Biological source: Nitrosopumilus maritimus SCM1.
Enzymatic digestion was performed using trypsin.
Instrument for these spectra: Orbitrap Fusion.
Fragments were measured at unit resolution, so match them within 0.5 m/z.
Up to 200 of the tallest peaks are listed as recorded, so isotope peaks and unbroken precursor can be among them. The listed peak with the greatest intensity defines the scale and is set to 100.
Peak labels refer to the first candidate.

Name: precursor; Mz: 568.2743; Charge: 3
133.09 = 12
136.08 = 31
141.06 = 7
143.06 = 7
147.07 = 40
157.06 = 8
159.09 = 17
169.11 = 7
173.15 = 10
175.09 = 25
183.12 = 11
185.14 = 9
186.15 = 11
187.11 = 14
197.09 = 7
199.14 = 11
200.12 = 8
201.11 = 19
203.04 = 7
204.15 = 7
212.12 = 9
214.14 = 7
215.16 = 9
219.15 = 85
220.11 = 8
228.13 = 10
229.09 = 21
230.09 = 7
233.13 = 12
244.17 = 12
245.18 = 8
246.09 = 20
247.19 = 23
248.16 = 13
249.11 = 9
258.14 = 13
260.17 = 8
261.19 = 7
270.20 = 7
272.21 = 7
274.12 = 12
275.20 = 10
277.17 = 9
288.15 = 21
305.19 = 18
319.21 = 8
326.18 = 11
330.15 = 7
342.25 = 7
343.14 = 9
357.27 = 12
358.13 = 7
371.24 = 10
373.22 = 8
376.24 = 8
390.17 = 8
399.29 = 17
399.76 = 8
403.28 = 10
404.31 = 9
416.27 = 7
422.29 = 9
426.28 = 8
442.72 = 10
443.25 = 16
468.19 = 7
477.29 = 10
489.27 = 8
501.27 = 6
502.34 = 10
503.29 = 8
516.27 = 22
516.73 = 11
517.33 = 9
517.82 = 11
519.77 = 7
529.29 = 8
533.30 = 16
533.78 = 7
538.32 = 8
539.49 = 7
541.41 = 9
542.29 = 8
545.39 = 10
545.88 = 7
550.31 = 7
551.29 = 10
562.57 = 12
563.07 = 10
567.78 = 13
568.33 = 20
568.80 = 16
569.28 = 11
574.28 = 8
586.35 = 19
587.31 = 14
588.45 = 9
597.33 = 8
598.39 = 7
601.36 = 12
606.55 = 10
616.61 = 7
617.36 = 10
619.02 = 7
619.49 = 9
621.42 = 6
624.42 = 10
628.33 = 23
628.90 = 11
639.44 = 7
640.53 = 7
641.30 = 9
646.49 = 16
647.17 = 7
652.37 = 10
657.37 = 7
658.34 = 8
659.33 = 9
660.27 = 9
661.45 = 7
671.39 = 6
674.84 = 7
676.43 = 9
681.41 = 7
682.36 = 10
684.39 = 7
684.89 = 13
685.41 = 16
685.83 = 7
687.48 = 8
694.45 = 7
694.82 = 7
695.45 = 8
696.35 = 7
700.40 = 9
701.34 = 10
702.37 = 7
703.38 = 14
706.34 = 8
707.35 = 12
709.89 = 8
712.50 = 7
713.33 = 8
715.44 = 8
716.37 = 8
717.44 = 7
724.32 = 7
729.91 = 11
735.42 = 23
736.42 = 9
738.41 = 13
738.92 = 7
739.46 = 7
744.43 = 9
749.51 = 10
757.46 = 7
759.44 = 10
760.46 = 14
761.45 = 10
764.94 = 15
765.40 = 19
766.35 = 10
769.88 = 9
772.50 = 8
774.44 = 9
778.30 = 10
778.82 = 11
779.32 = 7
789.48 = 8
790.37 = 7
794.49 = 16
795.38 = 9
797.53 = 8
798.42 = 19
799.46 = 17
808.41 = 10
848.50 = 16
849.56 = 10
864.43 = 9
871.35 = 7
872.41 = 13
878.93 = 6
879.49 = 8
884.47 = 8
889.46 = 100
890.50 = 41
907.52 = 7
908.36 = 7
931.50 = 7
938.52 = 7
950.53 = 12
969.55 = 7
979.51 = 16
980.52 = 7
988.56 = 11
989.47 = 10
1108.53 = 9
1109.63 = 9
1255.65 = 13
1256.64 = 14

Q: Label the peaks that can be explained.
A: y1 +K = 147.07; y3 +TK = 376.24; y4 +T = 477.29; y5 +E = 606.55; y6 +E = 735.42; y7 +I = 848.50; y8 +M = 979.51; y9 +E = 1108.53; y10 +F = 1255.65; y10²⁺ = 628.33; y11²⁺ +I = 684.89; y12²⁺ +C[+57.0215] = 764.94; y13²⁺ +S = 808.41; b2 +SS = 175.09; b6 = 724.32; b13²⁺ = 778.82; b2-H2O = 157.06; y6 isotope = 736.42; y7 isotope = 849.56; y8 isotope = 980.52

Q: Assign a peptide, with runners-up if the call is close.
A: SSC[+57.0215]IFEMIEETTKK - 99%

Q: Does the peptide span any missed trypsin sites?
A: 1: after K13.

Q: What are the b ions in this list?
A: b2, b6 and b13.

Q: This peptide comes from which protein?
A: Riboflavin synthase (Nmar_1617, A9A635), residues 62 to 75.